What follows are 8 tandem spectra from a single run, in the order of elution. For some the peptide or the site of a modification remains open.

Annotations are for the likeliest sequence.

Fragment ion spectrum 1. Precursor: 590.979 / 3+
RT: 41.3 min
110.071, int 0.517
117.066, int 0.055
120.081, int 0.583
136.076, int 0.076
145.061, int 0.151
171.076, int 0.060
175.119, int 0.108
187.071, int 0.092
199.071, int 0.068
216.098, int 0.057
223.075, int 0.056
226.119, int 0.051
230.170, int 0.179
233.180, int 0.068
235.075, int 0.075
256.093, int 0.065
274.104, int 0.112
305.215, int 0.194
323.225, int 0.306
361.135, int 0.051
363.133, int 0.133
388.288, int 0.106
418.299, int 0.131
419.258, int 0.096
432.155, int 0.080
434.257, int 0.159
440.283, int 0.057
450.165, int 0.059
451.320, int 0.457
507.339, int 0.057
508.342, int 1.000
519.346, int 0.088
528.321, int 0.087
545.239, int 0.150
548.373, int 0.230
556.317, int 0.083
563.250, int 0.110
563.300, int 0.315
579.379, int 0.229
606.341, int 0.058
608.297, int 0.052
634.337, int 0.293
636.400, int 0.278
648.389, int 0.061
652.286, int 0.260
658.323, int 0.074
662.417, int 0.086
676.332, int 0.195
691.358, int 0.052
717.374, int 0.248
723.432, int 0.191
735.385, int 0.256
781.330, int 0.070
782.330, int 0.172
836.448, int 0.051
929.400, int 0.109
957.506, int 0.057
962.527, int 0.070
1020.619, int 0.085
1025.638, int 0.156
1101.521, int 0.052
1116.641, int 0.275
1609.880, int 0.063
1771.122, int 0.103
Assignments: y1+ 451.320; y2+ 508.342; y3+ 579.379; y4+ 636.400; y5+ 723.432; b2+ 235.075; b3+ 363.133; b4+ 450.165; b5+ 563.250; b6+ 676.332; b2-CH4SO+ 171.076; b4-H2O+ 432.155; b5-H2O+ 545.239; b6-H2O+ 658.323; SGA internal 216.098; SGE-H2O internal 256.093; SGE internal 274.104; SGES internal 361.135; tag ion 305.215
Proposed sequence: M(ox)SQSIIVSGESGAGK(tmtpro)
Est. probability: 99%
Intensity explained: 36% | Order not fixed by the main ion series: M1-S2, V7-E10

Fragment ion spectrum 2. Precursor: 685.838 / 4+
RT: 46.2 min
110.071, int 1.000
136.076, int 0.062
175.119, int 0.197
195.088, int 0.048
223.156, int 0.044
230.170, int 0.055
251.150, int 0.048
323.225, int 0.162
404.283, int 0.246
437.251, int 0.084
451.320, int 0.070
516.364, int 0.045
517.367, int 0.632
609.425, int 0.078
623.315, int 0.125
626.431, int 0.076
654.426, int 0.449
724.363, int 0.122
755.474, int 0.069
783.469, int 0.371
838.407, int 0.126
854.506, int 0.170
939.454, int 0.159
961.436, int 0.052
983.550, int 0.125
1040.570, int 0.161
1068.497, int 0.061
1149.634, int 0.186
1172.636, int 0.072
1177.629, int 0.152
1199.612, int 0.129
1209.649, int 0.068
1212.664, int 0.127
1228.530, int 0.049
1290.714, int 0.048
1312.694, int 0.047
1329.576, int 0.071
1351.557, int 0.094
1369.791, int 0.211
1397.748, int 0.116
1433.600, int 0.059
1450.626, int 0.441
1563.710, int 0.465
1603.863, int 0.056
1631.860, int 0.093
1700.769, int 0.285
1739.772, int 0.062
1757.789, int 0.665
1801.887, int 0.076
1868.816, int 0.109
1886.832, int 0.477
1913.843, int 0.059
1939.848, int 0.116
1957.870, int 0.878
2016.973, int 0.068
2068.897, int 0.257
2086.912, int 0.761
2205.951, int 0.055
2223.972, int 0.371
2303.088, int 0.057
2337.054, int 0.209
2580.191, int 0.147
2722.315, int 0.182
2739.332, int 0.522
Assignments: none made
Proposed sequence: unassigned

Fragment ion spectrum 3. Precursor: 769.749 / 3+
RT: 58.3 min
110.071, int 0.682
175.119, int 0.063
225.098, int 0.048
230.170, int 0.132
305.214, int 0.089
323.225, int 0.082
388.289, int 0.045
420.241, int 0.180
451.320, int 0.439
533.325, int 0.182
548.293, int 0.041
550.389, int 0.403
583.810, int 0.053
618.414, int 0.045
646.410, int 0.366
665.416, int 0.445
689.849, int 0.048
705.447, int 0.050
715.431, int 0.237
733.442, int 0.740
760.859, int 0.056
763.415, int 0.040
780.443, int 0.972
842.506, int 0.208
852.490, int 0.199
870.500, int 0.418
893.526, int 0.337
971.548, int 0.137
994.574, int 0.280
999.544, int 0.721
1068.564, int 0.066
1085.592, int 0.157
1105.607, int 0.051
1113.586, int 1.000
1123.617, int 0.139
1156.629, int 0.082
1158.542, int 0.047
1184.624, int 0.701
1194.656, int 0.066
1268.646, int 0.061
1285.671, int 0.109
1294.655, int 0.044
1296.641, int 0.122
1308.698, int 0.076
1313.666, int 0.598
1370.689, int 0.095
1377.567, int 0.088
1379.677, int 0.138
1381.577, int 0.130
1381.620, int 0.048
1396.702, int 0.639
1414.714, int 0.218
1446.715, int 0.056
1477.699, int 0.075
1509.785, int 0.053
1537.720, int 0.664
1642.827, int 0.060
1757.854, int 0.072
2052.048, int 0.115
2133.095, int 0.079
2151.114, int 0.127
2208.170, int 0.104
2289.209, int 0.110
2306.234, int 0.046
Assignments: y1+ 451.320; y2+ 550.389; y3+ 665.416; y4+ 780.443; y5+ 893.526; y6+ 994.574; y7+ 1123.617; y8+ 1194.656; y9+ 1308.698; b1+ 420.241; b2+ 533.325; b3+ 646.410; b4+ 733.442; b5+ 870.500; b6+ 999.544; b7+ 1113.586; b8+ 1184.624; b9+ 1313.666; b10+ 1414.714; b12+ 1642.827; b13+ 1757.854; y4-NH3+ 763.415; y7-H2O+ 1105.607; b4-H2O+ 715.431; b5-H2O+ 852.490; b7-H2O++ 548.293; b8-H2O++ 583.810; b9-NH3+ 1296.641; b10-H2O+ 1396.702; b11-H2O+ 1509.785; a3+ 618.414; a4+ 705.447; a5+ 842.506; a6+ 971.548; a7+ 1085.592; a8+ 1156.629; a9+ 1285.671; SH internal 225.098; immonium H 110.071; tag ion 305.214
Proposed sequence: (tmtpro)-DLLSHENAETLN(deam)DVK(tmtpro)
Est. probability: 99%
Intensity explained: 82% | Order not fixed by the main ion series: none

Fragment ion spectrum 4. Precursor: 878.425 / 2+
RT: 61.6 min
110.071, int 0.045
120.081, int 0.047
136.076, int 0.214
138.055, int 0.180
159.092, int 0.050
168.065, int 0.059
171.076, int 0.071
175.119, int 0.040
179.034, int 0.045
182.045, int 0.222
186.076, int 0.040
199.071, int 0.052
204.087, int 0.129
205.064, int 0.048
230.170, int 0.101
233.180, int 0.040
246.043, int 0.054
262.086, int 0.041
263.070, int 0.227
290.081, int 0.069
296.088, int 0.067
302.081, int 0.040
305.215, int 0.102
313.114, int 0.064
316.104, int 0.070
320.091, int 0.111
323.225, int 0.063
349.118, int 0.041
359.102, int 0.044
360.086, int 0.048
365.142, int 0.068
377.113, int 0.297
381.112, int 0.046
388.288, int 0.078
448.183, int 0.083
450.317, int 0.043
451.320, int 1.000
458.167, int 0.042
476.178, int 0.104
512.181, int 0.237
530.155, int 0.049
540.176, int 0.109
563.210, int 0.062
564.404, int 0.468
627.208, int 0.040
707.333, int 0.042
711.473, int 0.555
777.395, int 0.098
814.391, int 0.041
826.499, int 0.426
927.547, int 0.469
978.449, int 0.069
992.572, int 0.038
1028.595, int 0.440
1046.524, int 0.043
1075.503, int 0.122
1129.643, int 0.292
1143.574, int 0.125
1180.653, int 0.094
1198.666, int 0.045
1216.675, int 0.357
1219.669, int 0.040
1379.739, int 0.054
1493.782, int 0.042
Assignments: y1+ 451.320; y2+ 564.404; y3+ 711.473; y4+ 826.499; y5+ 927.547; y6+ 1028.595; y7+ 1129.643; y8+ 1216.675; y9+ 1379.739; y11+ 1493.782; b2+ 263.070; b3+ 320.091; b4+ 377.113; b5+ 540.176; b6+ 627.208; y8-H2O+ 1198.666; b2-CH4SO+ 199.071; b3-H2O+ 302.081; b4-CH4SO+ 313.114; b4-H2O+ 359.102; b5-CH4SO+ 476.178; b6-CH4SO+ 563.210; a4+ 349.118; a5+ 512.181; M(ox)G internal 205.064; M(ox)GG internal 262.086; immonium F 120.081; immonium Y 136.076; tag ion 305.215
Proposed sequence: DM(ox)GGYSTTTDFIK(tmtpro)
Est. probability: 99%
Intensity explained: 71% | Order not fixed by the main ion series: D1-M2

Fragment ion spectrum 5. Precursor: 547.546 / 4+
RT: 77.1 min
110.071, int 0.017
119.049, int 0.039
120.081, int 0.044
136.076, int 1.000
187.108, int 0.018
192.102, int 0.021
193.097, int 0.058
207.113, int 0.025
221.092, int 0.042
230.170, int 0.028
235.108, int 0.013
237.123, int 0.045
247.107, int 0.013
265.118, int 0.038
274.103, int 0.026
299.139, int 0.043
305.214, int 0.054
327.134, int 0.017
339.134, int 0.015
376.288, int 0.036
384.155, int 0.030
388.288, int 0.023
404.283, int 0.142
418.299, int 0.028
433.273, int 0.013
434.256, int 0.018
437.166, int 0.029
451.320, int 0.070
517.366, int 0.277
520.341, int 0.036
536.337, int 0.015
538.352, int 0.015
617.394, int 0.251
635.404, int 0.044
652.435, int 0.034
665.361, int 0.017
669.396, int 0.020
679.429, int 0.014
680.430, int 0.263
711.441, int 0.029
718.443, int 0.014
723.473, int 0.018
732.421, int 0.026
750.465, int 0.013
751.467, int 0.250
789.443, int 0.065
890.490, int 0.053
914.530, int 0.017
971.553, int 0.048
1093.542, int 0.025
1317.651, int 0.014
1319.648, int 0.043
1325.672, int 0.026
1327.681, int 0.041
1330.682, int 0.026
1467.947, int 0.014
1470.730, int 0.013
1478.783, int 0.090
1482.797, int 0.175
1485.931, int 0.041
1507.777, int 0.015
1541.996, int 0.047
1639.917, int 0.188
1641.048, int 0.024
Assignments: none made
Proposed sequence: none found

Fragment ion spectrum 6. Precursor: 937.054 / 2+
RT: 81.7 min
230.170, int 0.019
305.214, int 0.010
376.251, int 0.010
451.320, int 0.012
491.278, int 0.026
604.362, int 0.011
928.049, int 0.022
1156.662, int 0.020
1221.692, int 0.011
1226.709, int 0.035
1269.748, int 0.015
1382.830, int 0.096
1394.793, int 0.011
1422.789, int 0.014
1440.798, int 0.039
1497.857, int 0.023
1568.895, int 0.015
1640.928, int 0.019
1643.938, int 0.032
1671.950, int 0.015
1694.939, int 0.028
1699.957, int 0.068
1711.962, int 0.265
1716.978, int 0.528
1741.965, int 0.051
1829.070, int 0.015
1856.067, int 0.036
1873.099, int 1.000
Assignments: none made
Proposed sequence: unknown

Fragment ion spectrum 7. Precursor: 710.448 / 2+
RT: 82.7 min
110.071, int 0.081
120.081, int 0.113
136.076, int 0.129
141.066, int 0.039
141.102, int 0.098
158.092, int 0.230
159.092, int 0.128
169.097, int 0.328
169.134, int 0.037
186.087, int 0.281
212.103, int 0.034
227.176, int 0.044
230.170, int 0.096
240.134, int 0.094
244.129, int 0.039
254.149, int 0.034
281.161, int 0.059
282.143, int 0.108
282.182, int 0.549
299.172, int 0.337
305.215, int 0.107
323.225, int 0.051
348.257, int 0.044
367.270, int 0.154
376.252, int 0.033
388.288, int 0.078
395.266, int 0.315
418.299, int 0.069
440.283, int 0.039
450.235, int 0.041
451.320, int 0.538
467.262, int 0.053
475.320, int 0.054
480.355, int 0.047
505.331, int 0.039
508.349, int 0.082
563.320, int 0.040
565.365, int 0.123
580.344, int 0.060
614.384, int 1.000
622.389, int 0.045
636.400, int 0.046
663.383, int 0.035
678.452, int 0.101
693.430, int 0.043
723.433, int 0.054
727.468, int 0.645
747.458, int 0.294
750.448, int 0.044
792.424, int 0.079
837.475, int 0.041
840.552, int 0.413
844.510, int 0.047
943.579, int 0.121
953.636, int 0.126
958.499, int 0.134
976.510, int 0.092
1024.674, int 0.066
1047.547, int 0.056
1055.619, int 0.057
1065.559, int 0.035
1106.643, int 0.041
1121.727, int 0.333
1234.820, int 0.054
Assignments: y1+ 451.320; y2+ 614.384; y3+ 727.468; y4+ 840.552; y5+ 953.636; y6+ 1024.674; y7+ 1121.727; y8+ 1234.820; b2+ 186.087; b3+ 299.172; b5+ 467.262; b6+ 580.344; b7+ 693.430; b3-H2O+ 281.161; b3-NH3+ 282.143; b5-NH3+ 450.235; b6-NH3+ 563.320; a2+ 158.092; PA-CO internal 141.102; PA internal 169.097; LL internal 227.176; ALP internal 282.182; LPAL internal 395.266; PALLI internal 508.349; immonium Y 136.076; tag ion 305.215
Proposed sequence: NALPALLIYK(tmtpro)
Est. probability: 99%
Intensity explained: 69% | Order not fixed by the main ion series: N1-A2

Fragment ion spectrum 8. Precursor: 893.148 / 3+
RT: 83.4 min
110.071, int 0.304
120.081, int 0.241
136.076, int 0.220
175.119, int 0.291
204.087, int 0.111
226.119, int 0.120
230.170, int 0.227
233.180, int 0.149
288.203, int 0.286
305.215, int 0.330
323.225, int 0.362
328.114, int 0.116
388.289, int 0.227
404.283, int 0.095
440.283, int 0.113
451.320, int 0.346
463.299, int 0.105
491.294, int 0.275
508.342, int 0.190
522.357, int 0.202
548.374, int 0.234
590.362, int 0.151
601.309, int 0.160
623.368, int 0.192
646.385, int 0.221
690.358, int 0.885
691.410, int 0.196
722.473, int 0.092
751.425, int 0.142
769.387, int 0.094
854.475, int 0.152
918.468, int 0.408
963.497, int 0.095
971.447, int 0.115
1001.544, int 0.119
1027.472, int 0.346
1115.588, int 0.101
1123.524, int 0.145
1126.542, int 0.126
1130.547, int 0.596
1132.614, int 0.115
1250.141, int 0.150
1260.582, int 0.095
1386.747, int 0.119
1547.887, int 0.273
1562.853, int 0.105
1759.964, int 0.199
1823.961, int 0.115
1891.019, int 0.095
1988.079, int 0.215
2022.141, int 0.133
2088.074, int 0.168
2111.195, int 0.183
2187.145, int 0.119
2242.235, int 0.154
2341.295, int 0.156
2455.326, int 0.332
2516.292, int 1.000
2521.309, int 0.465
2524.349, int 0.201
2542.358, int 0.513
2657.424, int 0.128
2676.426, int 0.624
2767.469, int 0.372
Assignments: y1+ 175.119; y2+ 288.203; y5+ 690.358; y7+ 918.468; y9+ 1130.547; y10+ 1562.853; y12+ 1823.961; y14+ 2088.074; y15+ 2187.145; b1+ 491.294; b2+ 590.362; b3+ 691.410; b4+ 854.475; b5+ 1001.544; b6+ 1115.588; b7+ 1547.887; b9+ 1759.964; b11+ 1988.079; y4-H2O+ 601.309; a1+ 463.299; immonium F 120.081; immonium Y 136.076; tag ion 305.215
Proposed sequence: (tmtpro)-WVTYFNK(tmtpro)PDIDAW(ox)ELR
Est. probability: 70%

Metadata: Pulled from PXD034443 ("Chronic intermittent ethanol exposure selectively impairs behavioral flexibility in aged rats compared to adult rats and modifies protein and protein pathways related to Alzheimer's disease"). The sample was prepared from Rattus norvegicus. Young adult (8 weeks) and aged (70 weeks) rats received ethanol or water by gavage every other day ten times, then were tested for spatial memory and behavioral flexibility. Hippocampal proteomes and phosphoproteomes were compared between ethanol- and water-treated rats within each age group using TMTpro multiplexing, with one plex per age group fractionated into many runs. Sample details: material: hippocampus; time: young adult (8 weeks old at start); tmt mix: ethanol gavage and water gavage rats; fraction: 14. Digestion protease: trypsin. Instrument used: Q Exactive HF.